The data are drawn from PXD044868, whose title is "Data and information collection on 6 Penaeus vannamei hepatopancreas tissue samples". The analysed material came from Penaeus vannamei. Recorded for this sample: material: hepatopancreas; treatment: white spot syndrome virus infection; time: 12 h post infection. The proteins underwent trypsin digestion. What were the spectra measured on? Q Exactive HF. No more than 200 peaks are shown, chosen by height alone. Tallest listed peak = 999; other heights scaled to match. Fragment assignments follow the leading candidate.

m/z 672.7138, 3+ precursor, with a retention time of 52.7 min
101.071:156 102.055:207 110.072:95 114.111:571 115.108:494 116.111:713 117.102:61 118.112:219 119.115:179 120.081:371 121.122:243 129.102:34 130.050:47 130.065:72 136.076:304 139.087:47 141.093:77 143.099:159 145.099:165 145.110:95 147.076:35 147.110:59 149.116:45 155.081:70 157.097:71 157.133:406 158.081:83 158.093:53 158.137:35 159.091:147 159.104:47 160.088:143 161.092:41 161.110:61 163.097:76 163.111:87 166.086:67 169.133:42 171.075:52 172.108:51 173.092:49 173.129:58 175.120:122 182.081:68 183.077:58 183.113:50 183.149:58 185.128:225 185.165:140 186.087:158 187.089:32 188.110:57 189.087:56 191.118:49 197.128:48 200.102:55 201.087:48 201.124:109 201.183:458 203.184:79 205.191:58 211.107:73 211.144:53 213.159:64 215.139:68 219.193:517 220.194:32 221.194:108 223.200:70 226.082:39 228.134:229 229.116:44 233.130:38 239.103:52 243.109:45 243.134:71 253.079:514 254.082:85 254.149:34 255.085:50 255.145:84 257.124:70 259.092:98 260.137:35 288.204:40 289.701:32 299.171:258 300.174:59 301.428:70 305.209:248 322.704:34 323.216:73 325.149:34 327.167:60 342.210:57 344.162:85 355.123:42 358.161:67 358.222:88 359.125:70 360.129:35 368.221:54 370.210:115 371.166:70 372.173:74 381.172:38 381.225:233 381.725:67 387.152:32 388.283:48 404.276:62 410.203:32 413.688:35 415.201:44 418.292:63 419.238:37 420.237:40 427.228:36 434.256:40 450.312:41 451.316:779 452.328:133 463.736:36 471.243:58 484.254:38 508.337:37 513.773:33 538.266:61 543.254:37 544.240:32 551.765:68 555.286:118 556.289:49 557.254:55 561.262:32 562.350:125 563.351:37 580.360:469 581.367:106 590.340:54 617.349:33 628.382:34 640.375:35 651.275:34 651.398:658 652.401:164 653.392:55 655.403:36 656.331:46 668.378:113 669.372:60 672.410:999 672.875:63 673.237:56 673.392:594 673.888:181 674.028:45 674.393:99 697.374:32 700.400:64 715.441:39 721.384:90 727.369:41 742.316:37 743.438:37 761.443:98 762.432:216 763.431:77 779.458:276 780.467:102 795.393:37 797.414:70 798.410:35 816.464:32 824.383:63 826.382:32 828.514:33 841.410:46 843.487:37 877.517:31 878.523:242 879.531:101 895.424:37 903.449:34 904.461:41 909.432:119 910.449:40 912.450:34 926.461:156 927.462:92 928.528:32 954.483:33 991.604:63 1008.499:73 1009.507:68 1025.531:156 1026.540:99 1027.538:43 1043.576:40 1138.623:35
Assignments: y(1) (451.316); y(2) (580.360); y(3) (651.398); y(4) (779.458); y(5) (878.523); y(6) (991.604); b(2) (185.128); b(3) (299.171); b(4) (370.210); b(5) (427.228); b(6) (555.286); b(7) (668.378); b(8) (797.414); b(9) (926.461); b(10) (1025.531); b(11) (1138.623); y(2)-H2O (562.350); y(4)-H2O (761.443); y(4)-NH3 (762.432); y(4)-H2O^2 (381.225); b(5)-NH3 (410.203); b(6)-NH3 (538.266); b(9)-NH3 (909.432); b(10)-NH3 (1008.499); a(2) (157.133); a(7) (640.375); int. NAG (243.109); int. AGQ (257.124); int. EEV (358.161); int. NAGQ (371.166); int. IEE (372.173); int. IEEV (471.243); immonium Q (101.071); immonium E (102.055); reporter ion (114.111); reporter ion (115.108); reporter ion (116.111); reporter ion (117.102); reporter ion (118.112); reporter ion (119.115); reporter ion (121.122); a(2) 13C (158.137); b(3) 13C (300.174); y(4)-H2O^2 13C (381.725); b(6) 13C (556.289); y(2)-H2O 13C (563.351); y(2) 13C (581.367); y(3) 13C (652.401); y(4)-NH3 13C (763.431); y(4) 13C (780.467); b(8) 13C (798.410); y(5) 13C (879.531); b(9) 13C (927.462); b(10)-NH3 13C (1009.507); b(10) 13C (1026.540); b(10) 13C2 (1027.538)
What it could be: {"AINAGQIEEVIVQAEK(itraq8)": "confident"}
Modifications: an iTRAQ 8-plex tag on K16
Elemental formula: C81[13C]7H150N23[15N]O29
Calculated mass: 2015.1206 Da
Precursor mass error: -0.5 ppm
From protein: NADH dehydrogenase (C7M84_016726, A0A3R7QEY9)
Protein positions: 70-85
Measured neutral mass: 2015.120 Da
Order not shown by the fragments: A1-I2